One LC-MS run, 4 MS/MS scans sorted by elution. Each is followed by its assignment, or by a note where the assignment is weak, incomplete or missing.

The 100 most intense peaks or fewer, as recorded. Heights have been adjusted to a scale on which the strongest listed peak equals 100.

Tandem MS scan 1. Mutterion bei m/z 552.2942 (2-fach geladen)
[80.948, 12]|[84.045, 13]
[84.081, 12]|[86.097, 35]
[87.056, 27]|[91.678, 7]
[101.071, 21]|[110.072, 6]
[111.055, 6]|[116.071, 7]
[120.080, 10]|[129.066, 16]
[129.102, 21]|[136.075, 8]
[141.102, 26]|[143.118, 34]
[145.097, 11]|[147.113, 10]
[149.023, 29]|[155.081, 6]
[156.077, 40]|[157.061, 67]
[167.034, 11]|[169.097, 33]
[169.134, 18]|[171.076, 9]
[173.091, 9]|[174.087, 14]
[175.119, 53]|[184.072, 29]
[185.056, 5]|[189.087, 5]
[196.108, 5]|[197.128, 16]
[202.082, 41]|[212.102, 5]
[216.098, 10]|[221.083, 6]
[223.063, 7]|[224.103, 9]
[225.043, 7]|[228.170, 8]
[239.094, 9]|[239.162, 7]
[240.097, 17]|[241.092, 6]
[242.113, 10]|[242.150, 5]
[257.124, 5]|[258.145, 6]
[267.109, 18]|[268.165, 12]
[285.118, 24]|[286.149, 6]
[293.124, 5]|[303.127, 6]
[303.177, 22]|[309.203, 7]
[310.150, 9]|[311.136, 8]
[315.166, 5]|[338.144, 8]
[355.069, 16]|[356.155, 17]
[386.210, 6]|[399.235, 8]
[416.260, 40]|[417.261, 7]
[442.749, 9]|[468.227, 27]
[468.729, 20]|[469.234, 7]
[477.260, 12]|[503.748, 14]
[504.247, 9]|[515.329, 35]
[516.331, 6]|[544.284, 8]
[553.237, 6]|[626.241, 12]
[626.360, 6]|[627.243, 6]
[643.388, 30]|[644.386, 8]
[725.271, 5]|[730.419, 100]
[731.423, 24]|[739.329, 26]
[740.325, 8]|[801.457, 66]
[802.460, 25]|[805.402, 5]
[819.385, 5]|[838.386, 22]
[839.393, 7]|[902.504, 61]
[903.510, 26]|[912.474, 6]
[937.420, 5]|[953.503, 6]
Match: (+57.02)-GSTASQVLQR (0.75)
Assigned peaks: 84.045 is Imm-Q-NH3, 86.097 is Imm-L/I, 87.056 is a1, 101.071 is Imm-Q, 145.097 is internal TA-CO, 155.081 is internal TA-H2O, 171.076 is internal ST-H2O, 173.091 is internal TA, 174.087 is a2, 175.119 is y1, 184.072 is b2-H2O, 189.087 is internal ST, 202.082 is b2, 216.098 is internal SQ, 242.150 is internal LQ, 285.118 is b3-H2O, 286.149 is y2-NH3, 303.127 is b3, 303.177 is y2, 315.166 is internal SQV, 356.155 is b4-H2O, 399.235 is y3-NH3, 416.260 is y3, 417.261 is y3 isotope, 442.749 is y8-H2O++, 515.329 is y4, 516.331 is y4 isotope, 626.360 is y5-NH3, 643.388 is y5, 644.386 is y5 isotope, 730.419 is y6, 731.423 is y6 isotope, 801.457 is y7, 802.460 is y7 isotope, 902.504 is y8, 903.510 is y8 isotope

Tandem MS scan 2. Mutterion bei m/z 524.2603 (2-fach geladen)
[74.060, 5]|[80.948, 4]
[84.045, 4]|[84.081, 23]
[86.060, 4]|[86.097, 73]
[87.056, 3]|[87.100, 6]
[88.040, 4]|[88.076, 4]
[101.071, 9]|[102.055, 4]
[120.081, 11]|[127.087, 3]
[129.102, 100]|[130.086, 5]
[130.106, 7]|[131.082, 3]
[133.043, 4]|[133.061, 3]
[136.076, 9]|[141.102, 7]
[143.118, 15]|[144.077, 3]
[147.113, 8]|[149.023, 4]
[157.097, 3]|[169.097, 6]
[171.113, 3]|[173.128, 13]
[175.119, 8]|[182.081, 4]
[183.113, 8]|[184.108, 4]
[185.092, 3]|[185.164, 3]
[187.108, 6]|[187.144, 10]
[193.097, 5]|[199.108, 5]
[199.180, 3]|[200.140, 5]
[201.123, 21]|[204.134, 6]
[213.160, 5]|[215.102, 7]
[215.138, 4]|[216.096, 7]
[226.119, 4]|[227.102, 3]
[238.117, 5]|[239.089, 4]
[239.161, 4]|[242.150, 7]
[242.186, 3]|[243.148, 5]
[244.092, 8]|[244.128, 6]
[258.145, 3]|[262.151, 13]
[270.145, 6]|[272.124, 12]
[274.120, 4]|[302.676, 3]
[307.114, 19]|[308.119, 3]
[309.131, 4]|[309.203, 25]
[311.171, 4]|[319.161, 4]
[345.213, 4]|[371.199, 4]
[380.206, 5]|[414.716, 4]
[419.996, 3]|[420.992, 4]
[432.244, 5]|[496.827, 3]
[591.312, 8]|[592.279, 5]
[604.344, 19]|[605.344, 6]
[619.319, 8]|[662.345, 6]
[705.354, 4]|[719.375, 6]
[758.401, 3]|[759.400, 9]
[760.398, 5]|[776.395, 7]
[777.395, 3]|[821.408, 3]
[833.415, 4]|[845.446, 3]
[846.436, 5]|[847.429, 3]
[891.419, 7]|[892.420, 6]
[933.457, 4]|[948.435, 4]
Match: VDGALC(+57.02)LD(+57.02)K (0.75)
Assigned peaks: 84.081 is Imm-K-NH3, 86.097 is Imm-L/I, 87.100 is Imm-L/I isotope, 88.040 is Imm-D, 129.102 is y1-H2O, 130.086 is y1-NH3, 130.106 is y1-H2O isotope, 133.043 is Imm-C(cam), 147.113 is y1, 187.108 is a2, 215.102 is b2, 242.150 is internal GAL, 244.092 is internal DGA, 244.128 is a3, 272.124 is b3, 319.161 is y2, 432.244 is y3, 592.279 is y4, 705.354 is y5, 776.395 is y6, 777.395 is y6 isotope, 833.415 is y7, 948.435 is y8

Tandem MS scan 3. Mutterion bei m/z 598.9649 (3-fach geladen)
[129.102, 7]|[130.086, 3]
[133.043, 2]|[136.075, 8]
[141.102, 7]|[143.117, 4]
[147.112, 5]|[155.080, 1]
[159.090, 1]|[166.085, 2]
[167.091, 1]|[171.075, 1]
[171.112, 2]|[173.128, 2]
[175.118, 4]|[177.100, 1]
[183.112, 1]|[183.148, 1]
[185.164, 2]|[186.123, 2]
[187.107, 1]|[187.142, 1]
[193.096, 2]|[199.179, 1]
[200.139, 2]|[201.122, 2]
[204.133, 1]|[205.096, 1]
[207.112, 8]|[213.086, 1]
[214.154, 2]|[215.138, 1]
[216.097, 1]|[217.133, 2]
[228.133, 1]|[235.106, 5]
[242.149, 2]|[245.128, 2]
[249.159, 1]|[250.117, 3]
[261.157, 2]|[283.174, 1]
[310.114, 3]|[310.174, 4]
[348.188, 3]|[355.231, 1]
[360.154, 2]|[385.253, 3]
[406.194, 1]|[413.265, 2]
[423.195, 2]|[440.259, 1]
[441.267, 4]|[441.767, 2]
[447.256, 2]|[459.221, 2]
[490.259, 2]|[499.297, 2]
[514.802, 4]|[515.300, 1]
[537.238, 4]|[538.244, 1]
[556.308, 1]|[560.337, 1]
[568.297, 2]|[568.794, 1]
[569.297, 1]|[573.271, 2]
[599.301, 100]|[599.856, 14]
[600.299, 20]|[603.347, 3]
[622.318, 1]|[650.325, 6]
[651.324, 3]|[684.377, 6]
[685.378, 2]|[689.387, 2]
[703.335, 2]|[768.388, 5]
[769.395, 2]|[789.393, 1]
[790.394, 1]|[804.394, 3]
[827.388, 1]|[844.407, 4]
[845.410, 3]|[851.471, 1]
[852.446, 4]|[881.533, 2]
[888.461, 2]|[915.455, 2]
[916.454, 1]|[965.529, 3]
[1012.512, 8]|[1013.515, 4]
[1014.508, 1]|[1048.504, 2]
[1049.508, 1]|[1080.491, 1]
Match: (+57.02)-DHINLPGFC(+57.02)GQNPLR (0.25) or DH(+57.02)INLPGFC(+57.02)GQNPLR (0.10)
The peaks do not settle the modification site.
Assigned peaks, assuming the first: 133.043 is Imm-C(cam), 175.118 is y1, 310.114 is b2, 385.253 is y3, 423.195 is b3, 499.297 is y4, 537.238 is b4, 538.244 is b4 isotope, 573.271 is y10++, 650.325 is b5, 651.324 is b5 isotope, 684.377 is y6, 685.378 is y6 isotope, 804.394 is b7, 827.388 is y7-NH3, 844.407 is y7, 845.410 is y7 isotope, 1048.504 is y9, 1049.508 is y9 isotope

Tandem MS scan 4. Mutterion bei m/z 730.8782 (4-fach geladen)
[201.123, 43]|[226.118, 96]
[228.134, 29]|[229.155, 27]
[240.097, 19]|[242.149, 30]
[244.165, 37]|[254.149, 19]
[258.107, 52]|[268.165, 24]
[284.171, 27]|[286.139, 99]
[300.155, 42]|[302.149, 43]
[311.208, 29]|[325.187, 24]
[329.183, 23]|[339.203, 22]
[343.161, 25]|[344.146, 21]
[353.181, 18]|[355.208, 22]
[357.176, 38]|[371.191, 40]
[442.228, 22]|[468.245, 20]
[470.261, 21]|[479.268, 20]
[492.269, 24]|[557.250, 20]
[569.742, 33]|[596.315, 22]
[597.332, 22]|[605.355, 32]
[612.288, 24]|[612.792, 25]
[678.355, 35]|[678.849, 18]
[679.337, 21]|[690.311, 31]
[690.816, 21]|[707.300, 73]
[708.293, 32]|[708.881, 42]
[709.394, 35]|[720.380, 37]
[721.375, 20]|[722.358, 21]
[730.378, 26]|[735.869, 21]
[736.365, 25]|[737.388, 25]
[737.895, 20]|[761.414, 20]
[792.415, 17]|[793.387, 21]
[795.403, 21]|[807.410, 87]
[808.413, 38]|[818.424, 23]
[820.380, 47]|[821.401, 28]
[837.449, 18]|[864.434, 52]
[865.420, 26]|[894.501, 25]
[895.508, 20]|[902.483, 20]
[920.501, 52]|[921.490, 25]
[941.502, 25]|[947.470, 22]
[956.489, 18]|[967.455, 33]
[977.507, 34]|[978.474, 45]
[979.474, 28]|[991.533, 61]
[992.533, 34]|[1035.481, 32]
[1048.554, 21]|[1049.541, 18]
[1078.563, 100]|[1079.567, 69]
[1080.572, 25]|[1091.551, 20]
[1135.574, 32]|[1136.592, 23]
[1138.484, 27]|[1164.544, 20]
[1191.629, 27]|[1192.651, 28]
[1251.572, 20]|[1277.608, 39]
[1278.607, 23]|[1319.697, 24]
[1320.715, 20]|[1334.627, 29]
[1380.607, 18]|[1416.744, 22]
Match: no confident match

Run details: Experimental condition: genotype: wild type; material: lung. Protease used: trypsin. Method used for fragmentation: HCD.